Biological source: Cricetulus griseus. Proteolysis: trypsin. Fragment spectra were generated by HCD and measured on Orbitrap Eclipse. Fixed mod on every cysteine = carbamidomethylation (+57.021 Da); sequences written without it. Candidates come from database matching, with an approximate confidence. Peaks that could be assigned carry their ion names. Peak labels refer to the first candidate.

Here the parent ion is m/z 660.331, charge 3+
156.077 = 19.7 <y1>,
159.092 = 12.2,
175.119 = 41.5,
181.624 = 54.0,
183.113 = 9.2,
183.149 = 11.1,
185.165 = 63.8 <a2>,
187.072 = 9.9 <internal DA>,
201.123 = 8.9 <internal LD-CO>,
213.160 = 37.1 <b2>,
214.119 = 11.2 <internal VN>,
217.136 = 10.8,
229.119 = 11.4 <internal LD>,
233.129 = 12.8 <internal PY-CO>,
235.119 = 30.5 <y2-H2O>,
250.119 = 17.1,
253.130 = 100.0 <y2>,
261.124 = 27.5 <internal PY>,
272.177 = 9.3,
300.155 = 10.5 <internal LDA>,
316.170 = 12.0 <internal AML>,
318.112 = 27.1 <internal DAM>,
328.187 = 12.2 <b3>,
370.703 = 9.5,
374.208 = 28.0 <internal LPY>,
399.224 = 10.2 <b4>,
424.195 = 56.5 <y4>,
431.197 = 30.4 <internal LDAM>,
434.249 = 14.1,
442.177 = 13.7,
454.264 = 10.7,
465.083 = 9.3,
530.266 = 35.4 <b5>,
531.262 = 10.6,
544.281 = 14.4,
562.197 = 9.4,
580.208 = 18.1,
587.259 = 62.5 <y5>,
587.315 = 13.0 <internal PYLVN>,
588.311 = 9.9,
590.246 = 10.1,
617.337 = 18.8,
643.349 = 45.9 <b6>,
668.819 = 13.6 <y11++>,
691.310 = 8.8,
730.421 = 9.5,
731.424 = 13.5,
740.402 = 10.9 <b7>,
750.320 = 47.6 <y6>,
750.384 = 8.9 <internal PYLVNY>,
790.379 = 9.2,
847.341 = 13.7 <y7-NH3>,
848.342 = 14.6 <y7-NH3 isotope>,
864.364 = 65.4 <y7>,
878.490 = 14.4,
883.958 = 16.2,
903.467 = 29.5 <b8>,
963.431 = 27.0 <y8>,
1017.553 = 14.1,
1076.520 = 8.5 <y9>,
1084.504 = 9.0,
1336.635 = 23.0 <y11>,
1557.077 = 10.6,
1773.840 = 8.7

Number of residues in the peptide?
Peptide length = 17 residues.

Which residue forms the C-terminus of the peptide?
The residue is histidine (H).

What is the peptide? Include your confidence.
  VLDAMLPYLVNYYGNPH [99%]